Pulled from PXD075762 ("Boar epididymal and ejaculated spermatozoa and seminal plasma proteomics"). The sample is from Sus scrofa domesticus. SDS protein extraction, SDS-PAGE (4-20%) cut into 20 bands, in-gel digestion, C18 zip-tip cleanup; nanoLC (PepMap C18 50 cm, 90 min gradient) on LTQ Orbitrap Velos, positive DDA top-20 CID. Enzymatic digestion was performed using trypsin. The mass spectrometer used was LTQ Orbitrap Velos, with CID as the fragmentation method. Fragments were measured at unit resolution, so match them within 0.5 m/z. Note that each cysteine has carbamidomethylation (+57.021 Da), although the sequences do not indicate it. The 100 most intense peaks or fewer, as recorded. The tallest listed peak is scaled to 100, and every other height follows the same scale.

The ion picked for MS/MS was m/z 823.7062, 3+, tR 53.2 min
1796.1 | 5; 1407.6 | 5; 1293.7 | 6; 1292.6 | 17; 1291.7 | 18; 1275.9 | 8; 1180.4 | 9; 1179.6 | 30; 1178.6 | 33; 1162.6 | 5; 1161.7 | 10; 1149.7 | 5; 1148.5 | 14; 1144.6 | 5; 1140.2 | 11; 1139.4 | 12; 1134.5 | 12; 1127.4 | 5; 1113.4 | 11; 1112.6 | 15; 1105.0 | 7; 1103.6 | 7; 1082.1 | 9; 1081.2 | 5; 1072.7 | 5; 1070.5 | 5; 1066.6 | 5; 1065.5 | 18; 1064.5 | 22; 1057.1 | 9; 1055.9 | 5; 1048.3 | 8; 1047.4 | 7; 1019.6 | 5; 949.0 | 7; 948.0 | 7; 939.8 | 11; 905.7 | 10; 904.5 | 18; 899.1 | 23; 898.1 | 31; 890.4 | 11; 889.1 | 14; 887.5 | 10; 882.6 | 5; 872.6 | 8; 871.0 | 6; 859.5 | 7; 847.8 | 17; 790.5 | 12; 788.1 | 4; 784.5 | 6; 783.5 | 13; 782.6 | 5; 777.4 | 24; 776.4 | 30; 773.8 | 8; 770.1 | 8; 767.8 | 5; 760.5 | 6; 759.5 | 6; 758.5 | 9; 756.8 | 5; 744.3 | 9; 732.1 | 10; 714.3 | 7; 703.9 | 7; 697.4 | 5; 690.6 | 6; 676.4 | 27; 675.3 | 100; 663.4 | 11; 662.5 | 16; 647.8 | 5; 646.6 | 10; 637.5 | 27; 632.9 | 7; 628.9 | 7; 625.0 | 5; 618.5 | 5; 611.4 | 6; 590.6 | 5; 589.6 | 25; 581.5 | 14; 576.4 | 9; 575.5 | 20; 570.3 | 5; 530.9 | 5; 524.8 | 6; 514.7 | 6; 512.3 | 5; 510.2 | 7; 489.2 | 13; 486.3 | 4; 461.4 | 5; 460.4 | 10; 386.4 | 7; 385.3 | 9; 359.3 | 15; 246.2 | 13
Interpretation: RGM[+15.9949]GAWPSW[+31.9898]TLNCQNSDTLAR - 0.80 or other - 0.20
What each peak is:
675.3	b6
1178.6	y10
898.1	y15^2
1179.6	y10+i
776.4	y7
637.5	b11-H2O^2 or y11-H2O^2
676.4	b6+i
589.6	y10^2 or b10^2
1064.5	y9
575.5	y5
1065.5	y9+i
904.5	y8
1291.7	y11 or b11
847.8	b14^2
662.5	y6
359.3	y3
1112.6	b19^2
889.1	y15-H2O^2
246.2	y2
489.2	b5
783.5	b13^2
646.6	y11^2 or b11^2
460.4	y4
887.5	y8-NH3
758.5	y7-H2O
576.4	y5+i
1103.6	b19-H2O^2
859.5	b8
948.0	b16^2